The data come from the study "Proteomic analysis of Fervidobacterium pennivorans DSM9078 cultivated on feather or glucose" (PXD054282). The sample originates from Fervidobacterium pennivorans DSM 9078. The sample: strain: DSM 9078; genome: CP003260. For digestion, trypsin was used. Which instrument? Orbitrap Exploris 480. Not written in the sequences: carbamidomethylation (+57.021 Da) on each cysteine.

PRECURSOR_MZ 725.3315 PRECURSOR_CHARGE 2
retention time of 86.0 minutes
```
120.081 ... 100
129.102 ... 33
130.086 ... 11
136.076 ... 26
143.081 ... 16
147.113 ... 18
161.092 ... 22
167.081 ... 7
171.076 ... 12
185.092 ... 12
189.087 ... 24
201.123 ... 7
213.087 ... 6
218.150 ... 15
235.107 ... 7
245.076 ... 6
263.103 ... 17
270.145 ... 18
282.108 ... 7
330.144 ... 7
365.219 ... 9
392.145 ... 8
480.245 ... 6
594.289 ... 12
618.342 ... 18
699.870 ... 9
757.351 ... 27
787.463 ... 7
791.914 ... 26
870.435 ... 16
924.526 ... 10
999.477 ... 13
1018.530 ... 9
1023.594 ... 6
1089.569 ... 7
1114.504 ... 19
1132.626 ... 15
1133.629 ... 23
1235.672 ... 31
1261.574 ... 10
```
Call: STFDELYNDFAK
Confidence: very high, 99%
Theoretical neutral mass: 1448.6460 Da
Error: +1.7 ppm
Cleavages seen: 10 of 11
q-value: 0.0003
Taxon: Fervidobacterium pennivorans
Measured neutral mass: 1448.648 Da
Order taken from the database: S1-T2
Annotated peaks:
| m/z | ion |
|---|---|
| 120.08 | imm F |
| 129.10 | y1-H2O |
| 757.35 | y6 |
| 136.08 | imm Y |
| 189.09 | b2 |
| 161.09 | a2 |
| 1114.50 | y9 |
| 147.11 | y1 |
| 263.10 | FD internal |
| 870.44 | y7 |
| 218.15 | y2 |
| 999.48 | y8 |
| 171.08 | b2-H2O |
| 594.29 | y5 |
| 130.09 | y1-NH3 |
| 1261.57 | y10 |
| 365.22 | y3 |
| 392.15 | FDE internal |
| 201.12 | y2-NH3 |
| 235.11 | FD-CO internal |
| 245.08 | DE internal |
| 480.25 | y4 |